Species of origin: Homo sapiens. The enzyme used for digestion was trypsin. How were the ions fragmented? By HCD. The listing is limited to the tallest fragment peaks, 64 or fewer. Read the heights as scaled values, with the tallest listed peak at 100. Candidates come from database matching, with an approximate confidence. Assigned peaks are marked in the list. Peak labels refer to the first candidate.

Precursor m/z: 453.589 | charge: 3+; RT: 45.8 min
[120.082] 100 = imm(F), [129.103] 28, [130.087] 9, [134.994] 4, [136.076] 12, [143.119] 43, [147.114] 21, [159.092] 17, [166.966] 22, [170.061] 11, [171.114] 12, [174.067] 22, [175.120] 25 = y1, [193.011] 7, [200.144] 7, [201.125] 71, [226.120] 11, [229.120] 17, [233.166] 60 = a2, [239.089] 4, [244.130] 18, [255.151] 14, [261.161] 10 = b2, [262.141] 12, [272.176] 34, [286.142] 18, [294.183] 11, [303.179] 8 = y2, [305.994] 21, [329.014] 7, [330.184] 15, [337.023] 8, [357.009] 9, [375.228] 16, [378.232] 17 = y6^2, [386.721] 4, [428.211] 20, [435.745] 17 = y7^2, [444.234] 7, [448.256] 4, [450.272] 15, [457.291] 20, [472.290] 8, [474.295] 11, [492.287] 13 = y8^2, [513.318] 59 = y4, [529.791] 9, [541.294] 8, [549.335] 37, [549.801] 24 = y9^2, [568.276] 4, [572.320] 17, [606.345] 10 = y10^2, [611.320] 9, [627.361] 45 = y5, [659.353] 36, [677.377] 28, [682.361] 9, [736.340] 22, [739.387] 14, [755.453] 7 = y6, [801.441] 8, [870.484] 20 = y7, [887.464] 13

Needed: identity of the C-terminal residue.
That is arginine (R).

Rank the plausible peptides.
FLDLN[Deamidated]KNPLQR - firm, 99%